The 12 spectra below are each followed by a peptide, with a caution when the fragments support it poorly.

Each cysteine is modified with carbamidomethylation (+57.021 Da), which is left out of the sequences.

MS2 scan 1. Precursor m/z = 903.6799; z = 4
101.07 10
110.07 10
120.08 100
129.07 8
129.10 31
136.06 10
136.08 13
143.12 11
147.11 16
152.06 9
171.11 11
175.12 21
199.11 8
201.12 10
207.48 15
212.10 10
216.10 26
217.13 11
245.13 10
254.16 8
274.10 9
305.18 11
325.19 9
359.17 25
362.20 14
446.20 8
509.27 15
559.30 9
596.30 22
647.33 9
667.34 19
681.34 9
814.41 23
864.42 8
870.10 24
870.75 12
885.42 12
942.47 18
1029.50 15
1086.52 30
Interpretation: TNPFNSITTPGGLVS[Phospho]PTAGASSAFGLGSGAFASFGSAK, unlikely; else TNPFNSITT[Phospho]PGGLVSPTAGASSAFGLGSGAFASFGSAK, unlikely; else TNPFNS[Phospho]ITTPGGLVSPTAGASSAFGLGSGAFASFGSAK, unlikely; else TNPFNSIT[Phospho]TPGGLVSPTAGASSAFGLGSGAFASFGSAK, unlikely
The doubt is over which residue is modified.
Peak annotations, assuming the first:
147.11: y1
305.18: y3
362.20: y4
509.27: y5
596.30: y6
667.34: y7
814.41: y8
942.47: y10
1029.50: y11
1086.52: y12
216.10: b2
129.10: y1-H2O
201.12: y2-NH3
101.07: int. AG-CO
129.07: int. AG
143.12: int. GL-CO
171.11: int. GL
199.11: int. TP
212.10: int. NP
217.13: int. PF-CO
245.13: int. PF
325.19: int. PGGL
359.17: int. NPF
446.20: int. PFNS
120.08: imm F

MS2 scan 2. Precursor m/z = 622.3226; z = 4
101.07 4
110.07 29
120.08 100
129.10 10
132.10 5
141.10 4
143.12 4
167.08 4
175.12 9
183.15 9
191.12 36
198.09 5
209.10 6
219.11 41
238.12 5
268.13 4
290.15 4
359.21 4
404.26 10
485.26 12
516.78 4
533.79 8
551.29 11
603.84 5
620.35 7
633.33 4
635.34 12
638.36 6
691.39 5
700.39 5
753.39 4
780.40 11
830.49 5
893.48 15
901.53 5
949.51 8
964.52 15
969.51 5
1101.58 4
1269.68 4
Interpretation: FAAPSRPLS[Phospho]PLPAHALFNDKTR, likely; else FAAPS[Phospho]RPLSPLPAHALFNDKTR, unlikely
The doubt is over which residue is modified.
Peak annotations, assuming the first:
175.12: y1
404.26: y3
633.33: y5
780.40: y6
893.48: y7
964.52: y8
1101.58: y9
551.29: y9++
1269.68: y11
635.34: y11++
219.11: b2
290.15: b3
191.12: a2
209.10: int. AH
110.07: imm H
120.08: imm F

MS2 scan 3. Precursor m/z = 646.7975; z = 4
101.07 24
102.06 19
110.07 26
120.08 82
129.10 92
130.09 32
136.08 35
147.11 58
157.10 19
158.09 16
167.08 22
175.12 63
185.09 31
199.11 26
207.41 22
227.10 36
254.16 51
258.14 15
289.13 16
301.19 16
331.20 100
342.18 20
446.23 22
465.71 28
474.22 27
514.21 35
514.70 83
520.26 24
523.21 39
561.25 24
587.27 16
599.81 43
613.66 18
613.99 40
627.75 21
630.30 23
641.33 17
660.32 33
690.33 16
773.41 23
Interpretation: QRS[Phospho]LHGDGNPEPSLNELVDDPSK, probable
Peak annotations:
147.11: y1
331.20: y3
446.23: y4
561.25: y5
660.32: y6
773.41: y7
523.21: b9++
129.10: y1-H2O
130.09: y1-NH3
157.10: y3-H2O++
599.81: y11-H2O++
474.22: b9-H3PO4++
514.21: b9-H2O++
514.70: b9-NH3++
587.27: b11-H3PO4++
627.75: b11-NH3++
101.07: a1
167.08: int. PS-H2O
185.09: int. PS
199.11: int. PE-CO
227.10: int. PE
102.06: imm E
110.07: imm H

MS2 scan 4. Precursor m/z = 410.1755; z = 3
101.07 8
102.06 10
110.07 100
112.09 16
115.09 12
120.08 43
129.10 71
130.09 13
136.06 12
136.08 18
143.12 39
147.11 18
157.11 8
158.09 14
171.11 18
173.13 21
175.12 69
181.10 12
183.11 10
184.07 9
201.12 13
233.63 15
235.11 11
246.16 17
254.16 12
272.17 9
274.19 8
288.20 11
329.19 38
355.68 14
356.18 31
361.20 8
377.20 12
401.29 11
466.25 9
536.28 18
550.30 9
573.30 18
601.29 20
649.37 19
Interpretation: RPMS[Phospho]FHM[Oxidation]AR, likely; else RPM[Oxidation]S[Phospho]FHMAR, unlikely
The doubt is over which residue is modified.
Peak annotations, assuming the first:
175.12: y1
246.16: y2
254.16: b2
157.11: y1-H2O
158.09: y1-NH3
329.19: y3-CH4SO
466.25: y4-CH4SO
601.29: b5-H3PO4
110.07: imm H
112.09: imm R-NH3
120.08: imm F

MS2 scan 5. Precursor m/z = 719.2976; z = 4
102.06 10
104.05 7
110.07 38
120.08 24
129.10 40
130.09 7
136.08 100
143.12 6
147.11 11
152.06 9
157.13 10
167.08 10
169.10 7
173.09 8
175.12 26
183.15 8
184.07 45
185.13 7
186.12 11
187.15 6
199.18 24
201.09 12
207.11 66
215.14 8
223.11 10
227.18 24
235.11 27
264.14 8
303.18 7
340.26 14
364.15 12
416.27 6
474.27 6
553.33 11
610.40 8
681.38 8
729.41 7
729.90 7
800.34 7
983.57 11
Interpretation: AYEALTSYYDTHDS[Phospho]DDEHQHLQR, unlikely; else AYEALTSYYDT[Phospho]HDSDDEHQHLQR, unlikely; else AYEALTS[Phospho]YYDTHDSDDEHQHLQR, unlikely; else AYEALTSY[Phospho]YDTHDSDDEHQHLQR, unlikely
The doubt is over which residue is modified.
Peak annotations, assuming the first:
175.12: y1
303.18: y2
416.27: y3
681.38: y5
235.11: b2
364.15: b3
207.11: a2
157.13: int. AL-CO
173.09: int. EA-CO
185.13: int. AL
187.15: int. LT-CO
201.09: int. EA
215.14: int. LT
102.06: imm E
110.07: imm H
136.08: imm Y

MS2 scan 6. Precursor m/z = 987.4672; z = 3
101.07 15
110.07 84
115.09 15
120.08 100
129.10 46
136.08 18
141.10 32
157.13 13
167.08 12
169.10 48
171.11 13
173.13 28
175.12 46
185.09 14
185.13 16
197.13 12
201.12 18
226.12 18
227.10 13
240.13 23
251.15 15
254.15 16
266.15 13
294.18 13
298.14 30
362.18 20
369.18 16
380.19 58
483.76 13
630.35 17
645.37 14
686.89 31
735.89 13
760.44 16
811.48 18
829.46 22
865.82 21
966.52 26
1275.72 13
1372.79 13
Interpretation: ELHIETDHPMTDAPPVLHS[Phospho]GLTGGISR, probable
Peak annotations:
175.12: y1
760.44: y8
735.89: y14++
380.19: b3
362.18: b6++
829.46: y9-H3PO4
966.52: y10-H3PO4
483.76: y10-H3PO4++
1275.72: y13-H3PO4
1372.79: y14-H3PO4
686.89: y14-H3PO4++
266.15: int. APP
294.18: int. PPV
110.07: imm H

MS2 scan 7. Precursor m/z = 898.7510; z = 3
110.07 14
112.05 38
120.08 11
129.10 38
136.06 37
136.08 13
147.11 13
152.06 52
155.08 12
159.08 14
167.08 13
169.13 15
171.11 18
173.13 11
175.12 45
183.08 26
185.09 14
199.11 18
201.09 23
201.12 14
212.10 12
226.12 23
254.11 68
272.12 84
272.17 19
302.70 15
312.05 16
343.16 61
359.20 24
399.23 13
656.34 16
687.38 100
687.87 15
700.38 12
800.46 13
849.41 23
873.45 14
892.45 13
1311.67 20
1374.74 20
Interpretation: TPLSPLS[Phospho]GKSS[Phospho]PAPGGVQSQAEVPSR, unlikely; else TPLS[Phospho]PLSGKSS[Phospho]PAPGGVQSQAEVPSR, unlikely; else TPLSPLSGKS[Phospho]S[Phospho]PAPGGVQSQAEVPSR, unlikely
The doubt is over which residue is modified.
Peak annotations, assuming the first:
175.12: y1
359.20: y3
873.45: y8
1311.67: y13
656.34: y13++
199.11: b2
399.23: b4
171.11: a2

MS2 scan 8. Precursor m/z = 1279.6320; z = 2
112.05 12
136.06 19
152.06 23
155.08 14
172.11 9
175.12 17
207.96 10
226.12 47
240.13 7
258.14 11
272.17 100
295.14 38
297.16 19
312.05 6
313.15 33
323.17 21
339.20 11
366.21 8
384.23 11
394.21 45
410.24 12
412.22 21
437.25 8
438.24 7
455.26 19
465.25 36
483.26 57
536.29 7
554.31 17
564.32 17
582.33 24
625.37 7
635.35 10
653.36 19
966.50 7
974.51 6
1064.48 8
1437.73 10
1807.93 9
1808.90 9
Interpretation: PGASVAVAPTTAPATTTPAPTSAST[Phospho]PR, likely; else PGASVAVAPTTAPATTTPAPTS[Phospho]ASTPR, unlikely; else PGASVAVAPTTAPATTTPAPTSAS[Phospho]TPR, unlikely; else PGASVAVAPTTAPATTTPAPT[Phospho]SASTPR, unlikely
The doubt is over which residue is modified.
Peak annotations, assuming the first:
175.12: y1
272.17: y2
1064.48: y10
155.08: b2
226.12: b3
313.15: b4
412.22: b5
483.26: b6
582.33: b7
653.36: b8
966.50: y10-H3PO4
1437.73: y15-H3PO4
1807.93: y19-H3PO4
295.14: b4-H2O
394.21: b5-H2O
465.25: b6-H2O
564.32: b7-H2O
635.35: b8-H2O
455.26: a6
625.37: a8
240.13: int. APA
258.14: int. ASV
339.20: int. AVAP

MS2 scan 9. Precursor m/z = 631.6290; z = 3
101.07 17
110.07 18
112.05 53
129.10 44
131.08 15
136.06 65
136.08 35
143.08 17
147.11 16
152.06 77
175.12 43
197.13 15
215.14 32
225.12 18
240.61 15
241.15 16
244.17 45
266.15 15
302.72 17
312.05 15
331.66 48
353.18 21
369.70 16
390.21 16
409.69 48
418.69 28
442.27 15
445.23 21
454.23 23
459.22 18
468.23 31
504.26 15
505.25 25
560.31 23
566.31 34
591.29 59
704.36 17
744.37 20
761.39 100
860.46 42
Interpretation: RRS[Phospho]VT[Phospho]SSVVGLSNGSAR, likely; else RRS[Phospho]VTSS[Phospho]VVGLSNGSAR, unlikely; else RRS[Phospho]VTS[Phospho]SVVGLSNGSAR, unlikely
The doubt is over which residue is modified.
Peak annotations, assuming the first:
175.12: y1
390.21: y4
504.26: y5
591.29: y6
704.36: y7
761.39: y8
860.46: y9
240.61: b3++
744.37: y8-NH3
241.15: b4-H3PO4++
331.66: b5-H3PO4++
418.69: b7-H3PO4++
468.23: b8-H3PO4++

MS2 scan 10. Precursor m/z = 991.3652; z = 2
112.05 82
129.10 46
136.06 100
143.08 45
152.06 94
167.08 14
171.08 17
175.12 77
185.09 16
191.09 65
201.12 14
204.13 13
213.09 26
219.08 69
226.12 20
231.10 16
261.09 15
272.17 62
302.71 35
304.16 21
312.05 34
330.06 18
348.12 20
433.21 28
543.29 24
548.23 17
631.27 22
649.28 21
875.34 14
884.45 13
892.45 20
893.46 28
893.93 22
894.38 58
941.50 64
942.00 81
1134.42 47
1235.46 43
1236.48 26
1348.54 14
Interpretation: SMETSLTGSDEDT[Phospho]DEER, likely; else SMETSLTGS[Phospho]DEDTDEER, unlikely
The doubt is over which residue is modified.
Peak annotations, assuming the first:
175.12: y1
304.16: y2
433.21: y3
548.23: y4
219.08: b2
348.12: b3
649.28: b6
894.38: b9
875.34: y7-H3PO4
1134.42: y10-H3PO4
1348.54: y12-H3PO4
631.27: b6-H2O
1235.46: b12-H2O
191.09: a2

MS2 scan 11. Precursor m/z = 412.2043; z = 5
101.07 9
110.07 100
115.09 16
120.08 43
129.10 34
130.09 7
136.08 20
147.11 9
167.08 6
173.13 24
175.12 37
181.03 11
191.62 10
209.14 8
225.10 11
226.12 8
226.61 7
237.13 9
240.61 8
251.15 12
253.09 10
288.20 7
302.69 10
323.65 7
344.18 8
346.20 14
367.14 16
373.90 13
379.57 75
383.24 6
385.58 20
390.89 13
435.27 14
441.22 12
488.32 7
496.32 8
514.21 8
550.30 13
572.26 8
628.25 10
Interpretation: KSHLQPQLS[Phospho]PSSHDFLR, likely; else KSHLQPQLSPS[Phospho]SHDFLR, unlikely
The doubt is over which residue is modified.
Peak annotations, assuming the first:
175.12: y1
288.20: y2
435.27: y3
550.30: y4
344.18: y5++
346.20: b6++
101.07: imm Q
110.07: imm H
120.08: imm F

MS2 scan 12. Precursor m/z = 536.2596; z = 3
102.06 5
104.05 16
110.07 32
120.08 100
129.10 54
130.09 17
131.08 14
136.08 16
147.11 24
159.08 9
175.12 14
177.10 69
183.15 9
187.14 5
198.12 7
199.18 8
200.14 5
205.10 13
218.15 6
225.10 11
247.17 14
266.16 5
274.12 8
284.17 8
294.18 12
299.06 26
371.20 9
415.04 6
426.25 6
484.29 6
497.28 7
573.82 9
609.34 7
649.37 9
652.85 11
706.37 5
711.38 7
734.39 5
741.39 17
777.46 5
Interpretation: GFSAGDS[Phospho]KKGANLFK, probable
Peak annotations:
147.11: y1
294.18: y2
649.37: y6
777.46: y7
205.10: b2
129.10: y1-H2O
130.09: y1-NH3
573.82: y11-H3PO4++
609.34: y12-H3PO4++
652.85: y13-H3PO4++
274.12: b3-H2O
177.10: a2
131.08: int. SA-CO
159.08: int. SA
371.20: int. KGAN
120.08: imm F

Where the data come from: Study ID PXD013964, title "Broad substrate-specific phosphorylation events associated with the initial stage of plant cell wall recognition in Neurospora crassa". The sample was sourced from Neurospora crassa. Proteins were digested with trypsin. Mass spectrometer: Q Exactive.